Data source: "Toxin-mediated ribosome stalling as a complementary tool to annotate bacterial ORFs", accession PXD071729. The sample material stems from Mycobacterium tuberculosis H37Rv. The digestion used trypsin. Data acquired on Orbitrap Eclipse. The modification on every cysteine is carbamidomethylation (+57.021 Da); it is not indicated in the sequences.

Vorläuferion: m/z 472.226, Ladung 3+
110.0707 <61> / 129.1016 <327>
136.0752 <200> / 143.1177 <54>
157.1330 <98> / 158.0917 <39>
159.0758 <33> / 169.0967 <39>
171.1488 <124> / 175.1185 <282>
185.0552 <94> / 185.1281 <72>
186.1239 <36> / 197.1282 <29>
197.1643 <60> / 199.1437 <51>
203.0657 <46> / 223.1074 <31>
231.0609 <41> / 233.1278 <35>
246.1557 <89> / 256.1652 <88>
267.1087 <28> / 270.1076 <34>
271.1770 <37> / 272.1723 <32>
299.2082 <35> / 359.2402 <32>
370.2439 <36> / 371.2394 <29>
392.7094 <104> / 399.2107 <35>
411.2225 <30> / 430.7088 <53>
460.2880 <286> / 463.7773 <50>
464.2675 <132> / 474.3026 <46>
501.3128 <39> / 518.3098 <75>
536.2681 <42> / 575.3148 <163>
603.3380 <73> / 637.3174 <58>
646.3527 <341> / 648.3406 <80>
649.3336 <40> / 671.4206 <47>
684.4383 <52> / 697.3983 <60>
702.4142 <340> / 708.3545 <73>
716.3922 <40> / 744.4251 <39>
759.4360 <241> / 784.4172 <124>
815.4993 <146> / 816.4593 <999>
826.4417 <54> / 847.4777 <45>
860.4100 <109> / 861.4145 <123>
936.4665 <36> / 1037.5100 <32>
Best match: DDASEIHEFPVR (high, 90%)
Modifications: none
Chemical formula: C61H91N17O22
Monoisotopic mass: 1413.6525 Da
Matched intensity: 13%
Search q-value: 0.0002
Taxon: Mycobacterium tuberculosis
Precursor neutral mass: 1413.656 Da
Identified fragments: 110.0707 imm. H, 158.0917 y(1)-NH3, 175.1185 y(1), 186.1239 y(3)(2+), 203.0657 a(2), 231.0609 b(2), 371.2394 y(3), 392.7094 y(6)(2+), 518.3098 y(4), 784.4172 y(6)
Likely also present: KGLADTALR (2+), giving 299.2082 b(3), 359.2402 y(3), 370.2439 b(4), 460.2880 y(4), 575.3148 y(5), 646.3527 y(6), 759.4360 y(7), 816.4593 y(8)